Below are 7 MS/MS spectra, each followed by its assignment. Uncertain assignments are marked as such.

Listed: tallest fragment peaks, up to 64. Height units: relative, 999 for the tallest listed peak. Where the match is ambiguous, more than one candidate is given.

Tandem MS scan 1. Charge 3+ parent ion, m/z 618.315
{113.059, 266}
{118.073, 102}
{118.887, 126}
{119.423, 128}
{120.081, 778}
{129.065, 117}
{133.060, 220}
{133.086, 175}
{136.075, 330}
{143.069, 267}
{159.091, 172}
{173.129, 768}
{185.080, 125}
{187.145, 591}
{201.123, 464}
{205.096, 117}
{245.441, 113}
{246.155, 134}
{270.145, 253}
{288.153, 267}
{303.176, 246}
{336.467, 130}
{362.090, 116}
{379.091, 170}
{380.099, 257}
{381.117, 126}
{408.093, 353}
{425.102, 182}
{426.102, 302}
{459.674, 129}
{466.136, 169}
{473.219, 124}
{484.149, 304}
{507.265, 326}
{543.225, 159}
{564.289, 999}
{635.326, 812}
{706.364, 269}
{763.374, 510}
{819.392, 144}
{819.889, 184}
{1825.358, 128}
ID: SISISVAGGGGGFGAAGGFGGR[Methyl], weak
Fragment annotation:
- 120.081: imm. F
- 129.065: int AG
- 173.129: a2
- 201.123: b2
- 205.096: int GF
- 246.155: y2
- 270.145: b3-H2O
- 288.153: b3
- 303.176: y3
- 507.265: y5
- 564.289: y6
- 635.326: y7
- 706.364: y8
- 763.374: y9

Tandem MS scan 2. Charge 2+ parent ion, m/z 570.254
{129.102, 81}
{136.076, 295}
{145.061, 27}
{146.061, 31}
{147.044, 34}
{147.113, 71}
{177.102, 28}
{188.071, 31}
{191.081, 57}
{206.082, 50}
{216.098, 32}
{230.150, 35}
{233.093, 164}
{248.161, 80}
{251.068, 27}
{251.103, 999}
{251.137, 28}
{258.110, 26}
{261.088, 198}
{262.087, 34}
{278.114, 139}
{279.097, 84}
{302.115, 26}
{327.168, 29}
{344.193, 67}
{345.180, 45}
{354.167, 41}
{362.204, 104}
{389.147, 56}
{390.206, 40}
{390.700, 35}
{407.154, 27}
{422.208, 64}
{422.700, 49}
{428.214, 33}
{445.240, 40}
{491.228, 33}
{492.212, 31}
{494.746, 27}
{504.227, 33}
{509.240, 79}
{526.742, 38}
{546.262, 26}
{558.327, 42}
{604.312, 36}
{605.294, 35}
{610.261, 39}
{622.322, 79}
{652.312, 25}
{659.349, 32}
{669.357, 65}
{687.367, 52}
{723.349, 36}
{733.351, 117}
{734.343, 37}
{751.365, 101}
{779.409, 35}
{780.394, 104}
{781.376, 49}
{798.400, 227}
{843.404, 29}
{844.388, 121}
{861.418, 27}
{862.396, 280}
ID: D[Dehydrated]YQELM[Oxidation]NTK, weak; else DYQE[Dehydrated]LM[Oxidation]NTK, very weak
Fragment annotation, taking the likeliest candidate:
- 129.102: y1-H2O
- 136.076: imm. Y
- 147.113: y1
- 230.150: y2-H2O
- 233.093: a2
- 248.161: y2
- 261.088: b2
- 344.193: y3-H2O
- 345.180: y3-NH3
- 362.204: y3
- 389.147: b3
- 445.240: y4-CH4SO
- 491.228: y4-H2O
- 492.212: y4-NH3
- 509.240: y4
- 558.327: y5-CH4SO
- 604.312: y5-H2O
- 605.294: y5-NH3
- 622.322: y5
- 687.367: y6-CH4SO
- 733.351: y6-H2O
- 734.343: y6-NH3
- 751.365: y6
- 861.418: y7-H2O
- 862.396: y7-NH3

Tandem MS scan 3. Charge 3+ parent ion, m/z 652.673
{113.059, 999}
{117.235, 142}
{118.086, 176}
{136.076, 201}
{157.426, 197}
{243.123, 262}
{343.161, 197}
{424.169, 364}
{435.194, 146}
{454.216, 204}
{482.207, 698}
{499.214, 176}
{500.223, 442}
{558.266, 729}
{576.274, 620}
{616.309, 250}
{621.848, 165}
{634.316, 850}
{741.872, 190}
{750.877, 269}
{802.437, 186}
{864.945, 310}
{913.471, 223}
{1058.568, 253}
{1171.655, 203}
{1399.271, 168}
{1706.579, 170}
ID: LNDLEEALQQAKEDLAR, strong
Fragment annotation:
- 343.161: b3
- 621.848: y11++
- 741.872: b13++
- 750.877: y13++
- 802.437: y7
- 864.945: y15++
- 913.471: y8-NH3
- 1058.568: y9
- 1171.655: y10

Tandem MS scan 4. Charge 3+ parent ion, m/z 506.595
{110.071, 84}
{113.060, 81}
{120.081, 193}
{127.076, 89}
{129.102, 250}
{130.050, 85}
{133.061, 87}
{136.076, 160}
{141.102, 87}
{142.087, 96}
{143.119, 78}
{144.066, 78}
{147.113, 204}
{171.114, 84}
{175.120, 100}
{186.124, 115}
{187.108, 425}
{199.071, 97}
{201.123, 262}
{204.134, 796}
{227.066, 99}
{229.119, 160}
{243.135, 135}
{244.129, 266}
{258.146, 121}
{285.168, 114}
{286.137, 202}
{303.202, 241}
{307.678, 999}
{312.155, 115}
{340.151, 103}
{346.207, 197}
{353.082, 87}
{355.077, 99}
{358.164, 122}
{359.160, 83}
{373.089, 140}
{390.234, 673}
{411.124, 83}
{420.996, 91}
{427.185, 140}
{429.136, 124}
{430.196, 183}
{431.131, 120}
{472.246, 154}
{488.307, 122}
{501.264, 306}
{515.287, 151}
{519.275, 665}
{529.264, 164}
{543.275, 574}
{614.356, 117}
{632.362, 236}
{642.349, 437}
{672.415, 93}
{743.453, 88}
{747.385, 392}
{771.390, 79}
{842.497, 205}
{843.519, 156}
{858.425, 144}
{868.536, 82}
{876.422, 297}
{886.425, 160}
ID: LGK[Carboxymethyl]DAVEDLESVGK, moderate
Fragment annotation:
- 129.102: y1-H2O
- 143.119: a2
- 147.113: y1
- 171.114: b2
- 186.124: y2-H2O
- 187.108: y2-NH3
- 201.123: int VE-CO
- 204.134: y2
- 229.119: int VE
- 243.135: int LE
- 244.129: int GK[Carboxymethyl]
- 303.202: y3
- 307.678: y6-H2O++
- 390.234: y4
- 430.196: int GK[Carboxymethyl]DA
- 472.246: b4
- 501.264: y5-H2O
- 519.275: y5
- 543.275: b5
- 614.356: y6-H2O
- 632.362: y6
- 642.349: b6
- 747.385: y7
- 771.390: b7
- 858.425: y8-H2O
- 876.422: y8
- 886.425: b8

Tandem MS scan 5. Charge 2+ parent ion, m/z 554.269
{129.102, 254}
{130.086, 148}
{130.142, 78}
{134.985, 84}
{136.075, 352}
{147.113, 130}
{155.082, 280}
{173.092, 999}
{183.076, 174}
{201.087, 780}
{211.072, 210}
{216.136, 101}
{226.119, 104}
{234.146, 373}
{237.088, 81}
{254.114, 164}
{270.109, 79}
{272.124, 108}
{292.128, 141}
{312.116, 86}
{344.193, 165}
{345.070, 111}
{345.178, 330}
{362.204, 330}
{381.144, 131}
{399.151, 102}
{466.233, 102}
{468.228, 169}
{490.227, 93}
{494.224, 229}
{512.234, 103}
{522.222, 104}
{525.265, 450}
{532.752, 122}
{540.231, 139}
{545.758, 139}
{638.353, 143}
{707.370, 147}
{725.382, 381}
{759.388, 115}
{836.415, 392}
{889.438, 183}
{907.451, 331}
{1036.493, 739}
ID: AEAE[Dehydrated]SLYQSK, moderate; else AEAES[Dehydrated]LYQSK, very weak
Fragment annotation, taking the likeliest candidate:
- 129.102: y1-H2O
- 130.086: y1-NH3
- 136.075: imm. Y
- 147.113: y1
- 173.092: a2
- 183.076: b2-H2O
- 201.087: b2
- 216.136: y2-H2O
- 234.146: y2
- 254.114: b3-H2O
- 270.109: int AE[Dehydrated]S
- 272.124: b3
- 292.128: int YQ
- 312.116: int EAE[Dehydrated]
- 344.193: y3-H2O
- 345.178: y3-NH3
- 362.204: y3
- 399.151: int EAE[Dehydrated]S
- 525.265: y4
- 545.758: precursor-NH3++
- 638.353: y5
- 707.370: y6-H2O
- 725.382: y6
- 836.415: y7
- 889.438: y8-H2O
- 907.451: y8
- 1036.493: y9

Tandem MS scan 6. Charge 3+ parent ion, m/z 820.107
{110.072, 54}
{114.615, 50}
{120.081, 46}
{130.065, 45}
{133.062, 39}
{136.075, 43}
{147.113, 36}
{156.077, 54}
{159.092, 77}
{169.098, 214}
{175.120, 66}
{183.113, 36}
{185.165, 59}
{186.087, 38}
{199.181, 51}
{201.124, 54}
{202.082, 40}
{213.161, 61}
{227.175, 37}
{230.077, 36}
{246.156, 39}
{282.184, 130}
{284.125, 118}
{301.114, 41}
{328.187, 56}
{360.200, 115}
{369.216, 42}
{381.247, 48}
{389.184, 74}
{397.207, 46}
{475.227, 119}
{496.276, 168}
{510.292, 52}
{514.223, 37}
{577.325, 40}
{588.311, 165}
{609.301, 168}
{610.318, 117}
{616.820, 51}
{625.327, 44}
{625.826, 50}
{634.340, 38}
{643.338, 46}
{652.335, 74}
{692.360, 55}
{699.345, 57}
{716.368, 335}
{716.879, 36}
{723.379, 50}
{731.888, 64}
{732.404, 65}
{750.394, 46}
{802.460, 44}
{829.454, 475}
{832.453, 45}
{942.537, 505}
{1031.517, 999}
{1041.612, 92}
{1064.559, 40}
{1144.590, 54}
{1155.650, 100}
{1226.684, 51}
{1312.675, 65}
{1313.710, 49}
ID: NK[Hex]ILTATVDNANVLLQIDNAR, strong
Fragment annotation:
- 175.120: y1
- 246.156: y2
- 301.114: int DNA
- 360.200: y3
- 475.227: y4
- 588.311: y5
- 616.820: b10++
- 643.338: b11-H2O++
- 652.335: b11++
- 699.345: y6-NH3
- 716.368: y6
- 829.454: y7
- 942.537: y8
- 1041.612: y9
- 1155.650: y10
- 1226.684: y11

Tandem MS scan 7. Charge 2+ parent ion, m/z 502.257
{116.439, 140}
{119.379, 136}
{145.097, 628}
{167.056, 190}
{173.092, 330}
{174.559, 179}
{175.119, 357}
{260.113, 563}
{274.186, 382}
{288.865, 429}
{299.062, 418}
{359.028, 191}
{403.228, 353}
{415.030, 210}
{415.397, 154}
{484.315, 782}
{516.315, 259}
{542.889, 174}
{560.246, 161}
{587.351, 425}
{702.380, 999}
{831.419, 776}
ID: ATEDALEVR, very strong
Fragment annotation:
- 145.097: a2
- 173.092: b2
- 175.119: y1
- 274.186: y2
- 403.228: y3
- 516.315: y4
- 587.351: y5
- 702.380: y6
- 831.419: y7

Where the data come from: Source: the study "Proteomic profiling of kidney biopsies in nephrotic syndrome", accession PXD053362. The sample was obtained from Homo sapiens. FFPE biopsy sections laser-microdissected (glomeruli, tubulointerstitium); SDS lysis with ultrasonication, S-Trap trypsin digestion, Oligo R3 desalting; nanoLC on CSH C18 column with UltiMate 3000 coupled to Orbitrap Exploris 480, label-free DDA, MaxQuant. Proteins were subjected to digestion with trypsin. Spectra were recorded on Orbitrap Exploris 480 using HCD fragmentation.